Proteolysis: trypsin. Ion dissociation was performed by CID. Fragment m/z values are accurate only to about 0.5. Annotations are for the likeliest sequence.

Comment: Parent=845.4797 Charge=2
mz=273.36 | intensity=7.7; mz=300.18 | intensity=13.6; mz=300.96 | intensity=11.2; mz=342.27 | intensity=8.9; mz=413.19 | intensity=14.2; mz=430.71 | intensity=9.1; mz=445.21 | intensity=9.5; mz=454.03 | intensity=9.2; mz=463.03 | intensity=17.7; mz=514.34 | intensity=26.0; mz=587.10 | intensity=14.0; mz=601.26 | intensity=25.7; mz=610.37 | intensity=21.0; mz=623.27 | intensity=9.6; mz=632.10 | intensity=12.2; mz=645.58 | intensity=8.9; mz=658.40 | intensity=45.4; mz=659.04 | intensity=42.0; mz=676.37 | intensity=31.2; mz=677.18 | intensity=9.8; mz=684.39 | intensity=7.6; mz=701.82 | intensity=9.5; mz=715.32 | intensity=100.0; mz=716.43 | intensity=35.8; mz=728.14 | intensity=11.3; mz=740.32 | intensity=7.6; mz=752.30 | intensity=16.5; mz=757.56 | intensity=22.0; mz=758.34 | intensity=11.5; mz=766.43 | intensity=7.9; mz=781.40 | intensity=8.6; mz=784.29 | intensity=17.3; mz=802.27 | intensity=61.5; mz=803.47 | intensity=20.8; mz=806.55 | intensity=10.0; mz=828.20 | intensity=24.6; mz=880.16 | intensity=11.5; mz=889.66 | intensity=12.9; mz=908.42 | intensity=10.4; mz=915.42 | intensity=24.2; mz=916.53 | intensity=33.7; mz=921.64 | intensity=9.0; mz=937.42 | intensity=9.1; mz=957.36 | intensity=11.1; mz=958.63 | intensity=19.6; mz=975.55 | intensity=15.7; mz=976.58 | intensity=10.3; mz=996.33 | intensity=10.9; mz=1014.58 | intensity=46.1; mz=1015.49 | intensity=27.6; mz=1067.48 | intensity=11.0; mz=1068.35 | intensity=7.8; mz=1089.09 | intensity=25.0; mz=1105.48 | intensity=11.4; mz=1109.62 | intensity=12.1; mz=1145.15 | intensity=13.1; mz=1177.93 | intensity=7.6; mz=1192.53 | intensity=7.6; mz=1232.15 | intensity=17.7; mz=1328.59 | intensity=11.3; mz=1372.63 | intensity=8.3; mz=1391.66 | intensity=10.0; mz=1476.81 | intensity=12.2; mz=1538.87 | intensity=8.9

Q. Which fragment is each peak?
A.
m/z 300.18: y2
m/z 413.19: y3
m/z 514.34: y4
m/z 601.26: y5
m/z 658.40: y6
m/z 715.32: y7
m/z 802.27: y8
m/z 915.42: y9
m/z 1014.58: y10
m/z 1328.59: y13
m/z 676.37: b6
m/z 975.55: b9
m/z 784.29: y8-18
m/z 1109.62: y11-18
m/z 757.56: b7-18
m/z 957.36: b9-18
m/z 1372.63: b14-18
m/z 677.18: b6 iso1
m/z 716.43: y7 iso1
m/z 976.58: b9 iso1

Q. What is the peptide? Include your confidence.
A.
1) TLFSNIVLSGGSTLFK(+6.02)	almost certain

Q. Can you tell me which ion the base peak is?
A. m/z 715.32 corresponds to y7, i.e. the last 7 residues (GGSTLFK), charge 1+.